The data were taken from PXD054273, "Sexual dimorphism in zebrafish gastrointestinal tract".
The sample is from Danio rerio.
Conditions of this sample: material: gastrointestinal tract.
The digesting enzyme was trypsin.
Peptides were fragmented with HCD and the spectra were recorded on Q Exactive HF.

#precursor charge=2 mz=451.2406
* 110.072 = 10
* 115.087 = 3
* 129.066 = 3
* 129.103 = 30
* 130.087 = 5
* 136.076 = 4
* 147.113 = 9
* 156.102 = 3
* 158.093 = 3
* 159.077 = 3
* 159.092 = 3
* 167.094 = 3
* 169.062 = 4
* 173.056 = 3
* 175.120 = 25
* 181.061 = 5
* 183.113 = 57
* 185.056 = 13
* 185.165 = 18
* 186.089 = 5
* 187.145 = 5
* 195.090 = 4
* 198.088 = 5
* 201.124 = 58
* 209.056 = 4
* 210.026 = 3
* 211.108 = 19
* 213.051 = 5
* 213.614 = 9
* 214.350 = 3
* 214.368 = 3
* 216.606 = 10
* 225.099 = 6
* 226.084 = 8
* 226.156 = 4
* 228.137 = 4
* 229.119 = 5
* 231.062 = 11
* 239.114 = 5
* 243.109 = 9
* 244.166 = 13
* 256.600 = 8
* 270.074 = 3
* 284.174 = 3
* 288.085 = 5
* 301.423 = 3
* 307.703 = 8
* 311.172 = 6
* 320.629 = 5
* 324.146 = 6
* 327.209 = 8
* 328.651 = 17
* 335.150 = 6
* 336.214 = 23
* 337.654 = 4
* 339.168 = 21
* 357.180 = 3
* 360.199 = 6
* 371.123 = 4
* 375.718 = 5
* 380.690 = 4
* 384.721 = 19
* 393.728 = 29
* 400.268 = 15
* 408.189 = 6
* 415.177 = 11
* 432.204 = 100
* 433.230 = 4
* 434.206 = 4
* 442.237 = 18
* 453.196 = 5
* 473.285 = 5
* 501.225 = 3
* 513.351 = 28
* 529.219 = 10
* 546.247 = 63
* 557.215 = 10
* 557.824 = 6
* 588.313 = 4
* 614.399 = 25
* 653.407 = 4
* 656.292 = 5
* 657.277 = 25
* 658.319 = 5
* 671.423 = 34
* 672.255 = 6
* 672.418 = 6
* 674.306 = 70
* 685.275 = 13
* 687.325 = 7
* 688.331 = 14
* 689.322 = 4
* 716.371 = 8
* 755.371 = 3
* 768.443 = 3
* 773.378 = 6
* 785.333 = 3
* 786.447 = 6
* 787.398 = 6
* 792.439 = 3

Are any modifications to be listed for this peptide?
The answer is yes: deamidation on N2.

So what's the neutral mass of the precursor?
The expression (m/z − 1.00728) × 2 evaluates to 900.467 Da.

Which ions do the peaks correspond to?
ion	m/z
y1 +K	147.113
y2 +P	244.166
y3 +R	400.268
y4 +L	513.351
y5 +T	614.399
y5^2	307.703
y6 +G	671.423
y6^2	336.214
y7 +N(+0.98)	786.447
y7^2	393.728
b2 +DN(+0.98)	231.062
b3 +G	288.085
b6 +TLR	658.319
b7 +P	755.371
y1-18	129.103
y1-17	130.087
y2-18	226.156
y6-18	653.407
y6-18^2	327.209
y7-18	768.443
y7-18^2	384.721
b2-18	213.051
b3-18	270.074
b4-18	371.123
precursor-18^2	442.237

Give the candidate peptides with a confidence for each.
DN(+0.98)GTLRPK
Conf.: firm, 99%
Other contenders: none

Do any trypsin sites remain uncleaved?
No site was missed.

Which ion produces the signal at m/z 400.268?
Assignment for m/z 400.268: y3, i.e. the last 3 residues (RPK), charge 1+.

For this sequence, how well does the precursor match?
By calculation the m/z is 451.2405, which means an error of +0.2 ppm.